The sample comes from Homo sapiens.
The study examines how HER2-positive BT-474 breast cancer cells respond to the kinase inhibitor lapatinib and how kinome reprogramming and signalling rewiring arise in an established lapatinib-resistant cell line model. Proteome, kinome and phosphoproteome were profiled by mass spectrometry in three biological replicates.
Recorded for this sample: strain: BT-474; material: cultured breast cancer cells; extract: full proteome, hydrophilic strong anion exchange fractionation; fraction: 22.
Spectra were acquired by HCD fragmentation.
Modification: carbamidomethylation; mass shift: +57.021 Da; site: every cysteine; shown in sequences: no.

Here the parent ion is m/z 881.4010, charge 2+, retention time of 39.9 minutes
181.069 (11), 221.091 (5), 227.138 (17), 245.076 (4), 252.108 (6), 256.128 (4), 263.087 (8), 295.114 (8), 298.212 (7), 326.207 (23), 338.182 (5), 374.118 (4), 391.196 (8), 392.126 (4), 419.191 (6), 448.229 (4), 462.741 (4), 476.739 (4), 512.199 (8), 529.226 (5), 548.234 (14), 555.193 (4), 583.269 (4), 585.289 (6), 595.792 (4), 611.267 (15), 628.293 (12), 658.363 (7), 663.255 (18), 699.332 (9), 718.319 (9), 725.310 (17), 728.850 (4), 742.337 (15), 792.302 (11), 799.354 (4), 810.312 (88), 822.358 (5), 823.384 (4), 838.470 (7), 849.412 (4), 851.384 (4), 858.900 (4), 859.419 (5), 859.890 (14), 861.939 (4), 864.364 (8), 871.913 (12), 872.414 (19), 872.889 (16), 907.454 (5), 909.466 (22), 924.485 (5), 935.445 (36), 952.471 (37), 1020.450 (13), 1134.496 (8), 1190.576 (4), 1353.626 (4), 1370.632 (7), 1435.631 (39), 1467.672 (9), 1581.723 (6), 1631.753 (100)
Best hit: (+43.01)-HNPHVNPLPTGYEDE
Assignment confidence: 0.90
PTMs: carbamylation on the N-terminus
Chemical formula: C76H108N22O27
Precursor error: +6.8 ppm
Source protein: Cytochrome c oxidase subunit 6A1, mitochondrial (COX6A1, P12074)
Location: 95-109
Organism: Homo sapiens
Assignments:
  810.312 y7
  952.471 b8
  935.445 b8-17
  725.310 b6-17
  611.267 b5-17
  742.337 b6
  548.234 internal-PTGYE
  1020.450 y9
  628.293 b5
  792.302 y7-18
  1467.672 y13
  295.114 b2
  263.087 y2
  1134.496 y10
  512.199 b4-17
  658.363 internal-PHVNPL
  1370.632 y12
  1581.723 y14
  419.191 internal-PTGY
  529.226 b4
  822.358 b7-17
  221.091 internal-GY
  799.354 b14-17^2
  1190.576 b11-17
  1353.626 b12-17
  595.792 b11-17^2
  374.118 y3-18
  555.193 y4
  392.126 y3
  245.076 y2-18
  476.739 b8^2
  448.229 internal-NPHV
  256.128 internal-PTG